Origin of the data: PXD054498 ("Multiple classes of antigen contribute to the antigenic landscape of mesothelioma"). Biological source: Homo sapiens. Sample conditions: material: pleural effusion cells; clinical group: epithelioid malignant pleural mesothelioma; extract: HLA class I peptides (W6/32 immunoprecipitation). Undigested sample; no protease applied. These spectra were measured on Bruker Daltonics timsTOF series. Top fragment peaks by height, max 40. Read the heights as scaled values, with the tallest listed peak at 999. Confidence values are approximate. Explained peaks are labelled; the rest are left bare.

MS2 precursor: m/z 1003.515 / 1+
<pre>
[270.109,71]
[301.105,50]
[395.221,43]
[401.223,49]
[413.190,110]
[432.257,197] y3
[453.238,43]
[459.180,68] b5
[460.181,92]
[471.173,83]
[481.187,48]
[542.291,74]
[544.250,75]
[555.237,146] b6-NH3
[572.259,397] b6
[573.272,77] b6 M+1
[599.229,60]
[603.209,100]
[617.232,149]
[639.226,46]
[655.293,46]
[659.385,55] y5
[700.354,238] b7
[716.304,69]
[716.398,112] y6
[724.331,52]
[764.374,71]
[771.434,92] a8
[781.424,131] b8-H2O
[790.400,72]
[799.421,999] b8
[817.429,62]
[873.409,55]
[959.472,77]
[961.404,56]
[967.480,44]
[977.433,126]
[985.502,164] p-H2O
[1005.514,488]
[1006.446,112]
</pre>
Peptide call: SAEGNIKVW
Match probability: 99%
Runners-up: none found
PTMs: none; Elemental formula: C45H70N12O14; Theoretical neutral mass: 1002.5134 Da; Matched intensity: 52%; From protein: DmX-like protein 2 (DMXL2, Q8TDJ6); Order not fixed by the main ion series: S1-E3